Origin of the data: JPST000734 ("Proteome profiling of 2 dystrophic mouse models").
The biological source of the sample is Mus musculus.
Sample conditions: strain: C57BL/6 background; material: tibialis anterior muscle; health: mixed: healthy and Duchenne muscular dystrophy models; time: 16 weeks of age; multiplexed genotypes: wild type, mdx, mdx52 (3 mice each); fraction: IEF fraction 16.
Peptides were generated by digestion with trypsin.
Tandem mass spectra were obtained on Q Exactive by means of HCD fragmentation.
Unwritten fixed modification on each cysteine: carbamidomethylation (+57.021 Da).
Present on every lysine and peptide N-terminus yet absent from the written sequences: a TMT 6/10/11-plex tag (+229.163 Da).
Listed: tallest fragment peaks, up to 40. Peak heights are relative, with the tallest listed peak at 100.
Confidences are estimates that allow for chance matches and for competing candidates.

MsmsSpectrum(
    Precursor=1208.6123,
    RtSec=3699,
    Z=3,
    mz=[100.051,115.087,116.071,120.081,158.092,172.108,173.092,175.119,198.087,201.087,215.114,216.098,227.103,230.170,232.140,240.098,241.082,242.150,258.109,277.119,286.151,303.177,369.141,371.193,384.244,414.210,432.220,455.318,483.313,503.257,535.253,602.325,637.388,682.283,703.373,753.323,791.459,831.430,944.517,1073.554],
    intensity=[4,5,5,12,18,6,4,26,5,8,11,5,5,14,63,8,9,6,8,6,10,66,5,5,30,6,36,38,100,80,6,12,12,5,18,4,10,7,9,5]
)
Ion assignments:
ion	m/z
y1	175.119
y2	232.140
y3	303.177
y4	432.220
y5	503.257
y6	602.325
y7	703.373
y8	831.430
y9	944.517
y10	1073.554
b2	384.244
b3	483.313
b5	637.388
b7	791.459
y1-NH3	158.092
y2-NH3	215.114
y3-NH3	286.151
y4-H2O	414.210
a3	455.318
int(AE-CO)	173.092
int(SQ-H2O)	198.087
int(AE)	201.087
int(SQ)	216.098
int(PE)	227.103
int(EQ-H2O)	240.098
int(QL)	242.150
int(EQ)	258.109
int(FE)	277.119
int(EQL)	371.193
int(PGPGPE)	535.253
immonium F	120.081
whole tag	230.170
Peptide: PGVPGPGPEM(+15.99)AAAFEEQLSQALQELQTVAEAGR [highly likely, 90%]
Chemical formula: C154[13C]4H252N41[15N]O53S | Monoisotopic mass: 3622.8140 Da | Mass error: +0.3 ppm | Share of listed intensity explained: 94% | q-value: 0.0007 | From protein: Smoothelin (Smtn, A0AAQ4VMU7) | Residues: 2-34 | Precursor neutral mass: 3622.815 Da | Order not fixed by the main ion series: P1-G2, P4-G5, P6-G7, P8-Q23